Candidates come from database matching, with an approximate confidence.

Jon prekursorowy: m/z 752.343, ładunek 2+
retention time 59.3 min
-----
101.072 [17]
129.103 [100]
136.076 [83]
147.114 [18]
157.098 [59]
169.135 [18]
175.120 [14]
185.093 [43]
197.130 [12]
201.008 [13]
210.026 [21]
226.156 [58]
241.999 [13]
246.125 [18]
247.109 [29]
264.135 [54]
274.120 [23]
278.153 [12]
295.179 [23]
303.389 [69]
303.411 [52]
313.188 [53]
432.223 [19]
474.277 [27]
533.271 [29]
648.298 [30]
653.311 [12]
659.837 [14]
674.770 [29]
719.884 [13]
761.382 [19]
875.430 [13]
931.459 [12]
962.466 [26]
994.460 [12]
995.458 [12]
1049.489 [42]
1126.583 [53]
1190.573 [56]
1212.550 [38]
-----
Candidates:
- QYYSSNIDTNNGK	0.99
Modifications: none; Molecular formula: C63H94N18O25; Cleavages seen: 9 of 12; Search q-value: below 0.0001; From protein: Farmer, isoform I (frm, B7Z0B8); Location: 43-55; Taxon: Drosophila melanogaster; Neutral mass: 1502.671 Da; Residues whose order the peaks leave open: Q1-Y2, N10-G12
Identified fragments: 101.07 -> a1, 129.10 -> y1-H2O, 136.08 -> imm Y, 147.11 -> y1, 264.14 -> a2, 274.12 -> b2-H2O, 432.22 -> y4, 533.27 -> y5, 648.30 -> y6, 761.38 -> y7, 875.43 -> y8, 962.47 -> y9, 1049.49 -> y10, 1212.55 -> y11
Likely also present: SPKPVAAC[+57.0215]AM[+15.9949]PVMK (2+, m/z 751.88): 185.09 -> b2, 278.15 -> y2, 313.19 -> b3, 474.28 -> y4, 994.46 -> y9, 1190.57 -> y11

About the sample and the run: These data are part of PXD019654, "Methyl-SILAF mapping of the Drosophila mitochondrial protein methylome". Sample source (organism): Drosophila melanogaster. Enzymatic digestion was performed using trypsin. The fragmentation method was HCD.